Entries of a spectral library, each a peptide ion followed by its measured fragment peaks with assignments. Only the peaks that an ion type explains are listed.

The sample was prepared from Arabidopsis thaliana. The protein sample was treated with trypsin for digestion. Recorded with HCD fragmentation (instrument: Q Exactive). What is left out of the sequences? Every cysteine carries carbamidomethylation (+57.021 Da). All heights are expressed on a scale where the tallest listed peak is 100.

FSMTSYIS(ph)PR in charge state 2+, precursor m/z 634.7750
136.076 18 immonium Y
175.119 24 y1
205.101 18 int. MT-CO
207.113 65 a2
217.097 19 b2-H2O
233.096 26 int. MT
235.108 69 b2
272.172 88 y2
348.138 35 b3-H2O
439.169 27 y3
454.278 35 y4-H3PO4
467.194 16 b4
552.256 20 y4
585.784 13 prec-H3PO4(2+)
617.342 33 y5-H3PO4
625.764 19 prec-H2O(2+)
704.374 78 y6-H3PO4
715.318 33 y5
802.351 83 y6
805.421 100 y7-H3PO4
903.398 86 y7
936.461 46 y8-H3PO4
1023.496 32 y9-H3PO4
1034.439 40 y8
1121.470 23 y9
Reliability: secure